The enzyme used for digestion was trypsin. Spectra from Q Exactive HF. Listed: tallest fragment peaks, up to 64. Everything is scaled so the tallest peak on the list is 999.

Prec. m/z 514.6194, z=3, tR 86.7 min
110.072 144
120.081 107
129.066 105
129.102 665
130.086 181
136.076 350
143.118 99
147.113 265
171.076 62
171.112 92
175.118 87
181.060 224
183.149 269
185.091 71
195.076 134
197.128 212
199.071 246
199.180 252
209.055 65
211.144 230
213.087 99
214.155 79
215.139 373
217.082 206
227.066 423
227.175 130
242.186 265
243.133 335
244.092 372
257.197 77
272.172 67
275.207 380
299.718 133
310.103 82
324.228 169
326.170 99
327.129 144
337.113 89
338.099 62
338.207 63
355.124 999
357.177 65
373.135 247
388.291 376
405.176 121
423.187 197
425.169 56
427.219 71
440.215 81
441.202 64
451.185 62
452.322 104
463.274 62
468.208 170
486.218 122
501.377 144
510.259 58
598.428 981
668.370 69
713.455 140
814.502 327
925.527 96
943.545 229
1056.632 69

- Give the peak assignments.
  147.11 [y1]; 275.21 [y2]; 388.29 [y3]; 501.38 [y4]; 598.43 [y5]; 299.72 [y5 2+]; 713.46 [y6]; 814.50 [y7]; 943.55 [y8]; 1056.63 [y9]; 373.14 [b3]; 486.22 [b4]; 129.10 [y1-H2O]; 130.09 [y1-NH3]; 257.20 [y2-H2O]; 925.53 [y8-H2O]; 463.27 [y8-H2O 2+]; 227.07 [b2-H2O]; 355.12 [b3-H2O]; 468.21 [b4-H2O]; 217.08 [a2]; 183.15 [int. PI-CO]; 185.09 [int. DP-CO]; 199.18 [int. LL-CO]; 211.14 [int. PI]; 213.09 [int. DP]; 215.14 [int. LE-CO]; 227.18 [int. LL]; 242.19 [int. LK]; 243.13 [int. LE]; 244.09 [int. DQ]; 324.23 [int. PIL]; 326.17 [int. DPI]; 357.18 [int. DQL]; 427.22 [int. TDPI]; 452.32 [int. PILK]

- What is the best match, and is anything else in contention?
  1) EDQLLETDPILKK, confident, 99%

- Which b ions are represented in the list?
  b3 and b4.

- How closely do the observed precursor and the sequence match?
  Calculated m/z 514.6189 implies an error of +1.0 ppm.

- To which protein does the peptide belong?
  Thylakoid soluble phosphoprotein TSP9 (LOC100788940, A0A0R0EX21), residues 64 to 76.

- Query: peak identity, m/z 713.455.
  m/z 713.455 is labelled y6, which refers to the last 6 residues (DPILKK), charge 1+.